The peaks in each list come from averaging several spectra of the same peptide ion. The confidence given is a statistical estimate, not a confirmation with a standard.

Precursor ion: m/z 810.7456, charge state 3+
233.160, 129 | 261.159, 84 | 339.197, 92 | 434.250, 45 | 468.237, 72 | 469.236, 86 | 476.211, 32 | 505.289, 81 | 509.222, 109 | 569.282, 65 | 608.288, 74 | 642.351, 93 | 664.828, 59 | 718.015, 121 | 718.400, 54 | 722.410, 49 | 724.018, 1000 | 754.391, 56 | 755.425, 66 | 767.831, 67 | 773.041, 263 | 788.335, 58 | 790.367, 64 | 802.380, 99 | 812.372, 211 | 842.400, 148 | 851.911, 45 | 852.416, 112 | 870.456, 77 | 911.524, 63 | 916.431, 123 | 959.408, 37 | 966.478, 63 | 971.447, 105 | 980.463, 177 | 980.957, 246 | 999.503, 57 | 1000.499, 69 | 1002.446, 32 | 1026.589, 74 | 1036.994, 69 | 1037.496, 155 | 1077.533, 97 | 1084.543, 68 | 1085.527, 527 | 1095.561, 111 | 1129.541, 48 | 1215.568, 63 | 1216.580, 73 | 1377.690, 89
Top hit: IFPIQETC[Carbamidomethyl]ILSEEDLHATVSK
Confidence: 0.99
Theoretical neutral mass: 2429.2148 Da
Peak identities: 724.018 [y19+++] | 1085.527 [y19++] | 773.041 [y20+++] | 980.957 [y17++ isotope] | 980.463 [y17++] | 1037.496 [y18++ isotope] | 233.160 [a2] | 916.431 [y16++] | 971.447 [b8-H2O] | 642.351 [y6] | 339.197 [int(PIQ)] | 261.159 [b2] | 505.289 [y5] | 870.456 [y8] | 608.288 [y11++] | 1216.580 [y11 isotope] | 468.237 [int(PIQE)] | 1036.994 [y18++] | 1000.499 [y9 isotope] | 1084.543 [b9-H2O] | 755.425 [y7] | 569.282 [int(PIQET)] | 1215.568 [y11] | 664.828 [y12++] | 999.503 [y9] | 434.250 [y4] | 851.911 [y15++]

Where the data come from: Sample organism: Zea mays. Fragmentation type: CID.